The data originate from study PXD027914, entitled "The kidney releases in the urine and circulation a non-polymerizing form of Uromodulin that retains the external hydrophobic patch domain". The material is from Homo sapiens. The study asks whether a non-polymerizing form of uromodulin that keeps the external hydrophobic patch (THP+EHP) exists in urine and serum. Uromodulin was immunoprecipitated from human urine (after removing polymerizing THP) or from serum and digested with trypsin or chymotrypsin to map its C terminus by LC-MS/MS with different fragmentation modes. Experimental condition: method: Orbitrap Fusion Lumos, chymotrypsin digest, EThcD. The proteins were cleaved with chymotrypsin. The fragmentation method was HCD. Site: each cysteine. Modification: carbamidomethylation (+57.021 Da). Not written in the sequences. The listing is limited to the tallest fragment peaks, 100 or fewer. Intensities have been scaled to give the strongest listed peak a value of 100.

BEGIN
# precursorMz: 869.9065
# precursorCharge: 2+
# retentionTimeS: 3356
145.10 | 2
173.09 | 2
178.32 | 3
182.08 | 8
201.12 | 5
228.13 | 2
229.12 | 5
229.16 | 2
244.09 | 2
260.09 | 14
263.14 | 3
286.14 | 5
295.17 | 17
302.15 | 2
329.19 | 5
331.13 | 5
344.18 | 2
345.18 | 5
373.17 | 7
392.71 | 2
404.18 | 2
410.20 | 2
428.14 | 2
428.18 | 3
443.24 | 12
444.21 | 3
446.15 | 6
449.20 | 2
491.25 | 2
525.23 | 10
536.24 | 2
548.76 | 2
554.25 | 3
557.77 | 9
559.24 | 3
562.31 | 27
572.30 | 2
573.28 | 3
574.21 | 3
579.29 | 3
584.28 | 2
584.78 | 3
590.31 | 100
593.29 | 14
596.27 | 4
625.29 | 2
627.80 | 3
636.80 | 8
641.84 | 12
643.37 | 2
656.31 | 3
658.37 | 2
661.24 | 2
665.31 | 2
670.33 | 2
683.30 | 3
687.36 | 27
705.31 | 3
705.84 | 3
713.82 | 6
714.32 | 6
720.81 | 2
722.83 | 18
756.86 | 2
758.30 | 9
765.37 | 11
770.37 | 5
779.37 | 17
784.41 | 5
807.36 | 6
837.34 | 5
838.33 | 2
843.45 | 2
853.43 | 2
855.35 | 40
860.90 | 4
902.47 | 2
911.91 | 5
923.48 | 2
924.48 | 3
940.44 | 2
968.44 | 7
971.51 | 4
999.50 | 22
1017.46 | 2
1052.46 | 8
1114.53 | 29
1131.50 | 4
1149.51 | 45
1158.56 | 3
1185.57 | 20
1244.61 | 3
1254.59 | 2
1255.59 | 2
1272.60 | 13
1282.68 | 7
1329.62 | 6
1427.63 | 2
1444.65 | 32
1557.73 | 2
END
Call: TARNFPPSQDASGDLY
Conf.: 99%
Mods: none
Calculated monoisotopic mass: 1737.7958 Da
Backbone bonds with an ion: 13 of 15
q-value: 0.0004
Cleavage: one end was not made by the enzyme
Peaks accounted for:
590.31,b5
1149.51,y11
1444.65,b14
1114.53,b10
687.36,b6
562.31,a5
999.50,b9
1185.57,b11
722.83,b14 2+
779.37,b15 2+
295.17,y2
260.09,int. SGD
593.29,b11 2+
1272.60,b12
443.24,b4
525.23,int. PPSQD
557.77,b10 2+
1052.46,y10
636.80,b12 2+
182.08,y1
373.17,int. SGDL
714.32,b14-NH3 2+
1329.62,b13
713.82,b14-H2O 2+
331.13,int. SQD
201.12,int. DL-CO
229.12,int. DL
329.19,b3
286.14,int. GDL
770.37,b15-H2O 2+
784.41,b7
1131.50,y11-H2O
971.51,a9
860.90,precursor-H2O 2+
596.27,int. PPSQDA
656.31,b13-H2O 2+
428.18,int. PSQD
554.25,y5
573.28,b5-NH3
1244.61,a12
584.78,b11-NH3 2+
627.80,b12-H2O 2+
584.28,b11-H2O 2+
1557.73,b15
1427.63,b14-NH3
173.09,b2
536.24,y5-H2O
410.20,int. PPSQ
572.30,b5-H2O
145.10,a2
449.20,y4-H2O
853.43,b8-H2O
670.33,b6-NH3
1255.59,b12-NH3
1254.59,b12-H2O
625.29,y6
548.76,b10-H2O 2+
491.25,b9-H2O 2+
244.09,int. QD
665.31,b13 2+